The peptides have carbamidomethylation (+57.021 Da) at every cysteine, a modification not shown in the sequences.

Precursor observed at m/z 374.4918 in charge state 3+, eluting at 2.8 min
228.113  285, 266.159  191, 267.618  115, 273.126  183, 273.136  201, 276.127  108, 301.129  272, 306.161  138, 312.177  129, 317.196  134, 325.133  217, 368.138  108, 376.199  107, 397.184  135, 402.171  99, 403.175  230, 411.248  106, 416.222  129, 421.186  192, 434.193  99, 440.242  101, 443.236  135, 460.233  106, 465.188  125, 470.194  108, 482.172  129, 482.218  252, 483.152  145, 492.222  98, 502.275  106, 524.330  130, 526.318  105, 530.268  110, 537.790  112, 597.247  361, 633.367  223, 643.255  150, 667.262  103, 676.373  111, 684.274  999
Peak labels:
273.136	a2
301.129	b2
402.171	y6-H2O++
465.188	y3-NH3
482.218	y3
597.247	y4
667.262	y5-NH3
684.274	y5
Possible peptides:
1. HYHSDCFR - very strong, 98%
Calculated mass: 1120.4509 Da | Matched intensity: 35% | Bond coverage: 4 of 7 | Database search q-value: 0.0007 | Measured neutral mass: 1120.454 Da

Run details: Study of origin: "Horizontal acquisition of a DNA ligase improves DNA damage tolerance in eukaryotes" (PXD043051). The material is from Adineta vaga. Sample conditions: material: whole animal soluble protein extract. Protease for the digest: trypsin. The mass spectrometer used for acquisition was timsTOF Pro.